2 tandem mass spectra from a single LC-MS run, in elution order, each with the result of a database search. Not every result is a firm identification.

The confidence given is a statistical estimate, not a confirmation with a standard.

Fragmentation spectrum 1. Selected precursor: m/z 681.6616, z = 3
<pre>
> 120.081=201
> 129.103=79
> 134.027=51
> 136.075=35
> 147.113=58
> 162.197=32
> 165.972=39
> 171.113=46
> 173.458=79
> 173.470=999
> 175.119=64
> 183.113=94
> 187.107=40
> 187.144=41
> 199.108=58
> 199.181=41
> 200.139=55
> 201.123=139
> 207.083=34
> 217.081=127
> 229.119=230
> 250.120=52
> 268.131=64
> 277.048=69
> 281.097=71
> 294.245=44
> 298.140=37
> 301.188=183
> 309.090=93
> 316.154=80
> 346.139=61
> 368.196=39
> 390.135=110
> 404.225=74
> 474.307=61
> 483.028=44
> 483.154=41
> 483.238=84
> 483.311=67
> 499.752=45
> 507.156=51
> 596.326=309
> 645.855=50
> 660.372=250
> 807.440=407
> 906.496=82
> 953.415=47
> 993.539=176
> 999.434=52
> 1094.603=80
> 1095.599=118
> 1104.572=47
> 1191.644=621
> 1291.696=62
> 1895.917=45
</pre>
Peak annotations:
y1 +R	175.119
y3 +K[Carboxymethyl]L	474.307
y5 +GE	660.372
y6 +F	807.440
y6++	404.225
y8 +SV	993.539
y9 +T	1094.603
y10 +P	1191.644
y10++	596.326
y11++ +V	645.855
b2 +ID	229.119
b3 +C[Carboxymethyl]	390.135
a2	201.123
internal-PT-CO	171.113
internal-SV	187.107
internal-PT	199.108
internal-SE	217.081
internal-DC[Carboxymethyl]	277.048
internal-C[Carboxymethyl]F-CO	281.097
internal-EK[Carboxymethyl]-H2O	298.140
internal-C[Carboxymethyl]F	309.090
internal-EK[Carboxymethyl]	316.154
imm(F)	120.081
Matches:
1. IDC[Carboxymethyl]FSEVPTSVFGEK[Carboxymethyl]LR, 75%

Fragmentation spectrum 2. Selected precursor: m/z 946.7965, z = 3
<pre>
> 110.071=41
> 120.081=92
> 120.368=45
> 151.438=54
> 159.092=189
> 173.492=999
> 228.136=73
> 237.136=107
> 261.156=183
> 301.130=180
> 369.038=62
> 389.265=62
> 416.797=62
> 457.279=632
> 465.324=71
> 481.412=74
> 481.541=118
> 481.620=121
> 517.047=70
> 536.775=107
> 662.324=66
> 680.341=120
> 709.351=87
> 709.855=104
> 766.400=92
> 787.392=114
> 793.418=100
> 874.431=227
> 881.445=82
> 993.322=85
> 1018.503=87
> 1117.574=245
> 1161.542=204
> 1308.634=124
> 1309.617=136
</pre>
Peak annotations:
y2 +NK	261.156
y4 +PV	457.279
y7 +NSE	787.392
y8 +S	874.431
y11 +SEA	1161.542
b2 +VH	237.136
b6	680.341
b7 +L	793.418
b9 +D[Dehydrated]Q	1018.503
b10 +V	1117.574
b12++ +WN	709.351
b6-H2O	662.324
internal-QV	228.136
internal-WN	301.130
imm(H)	110.071
imm(F)	120.081
imm(W)	159.092
b12++ M+1	709.855
Matches:
1. VHNESILD[Dehydrated]QVWNIFSEASNSEPVNK, 40%

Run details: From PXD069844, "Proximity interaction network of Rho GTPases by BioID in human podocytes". The sample was taken from Homo sapiens. The proteins were cleaved with trypsin. The instrument was Orbitrap Fusion.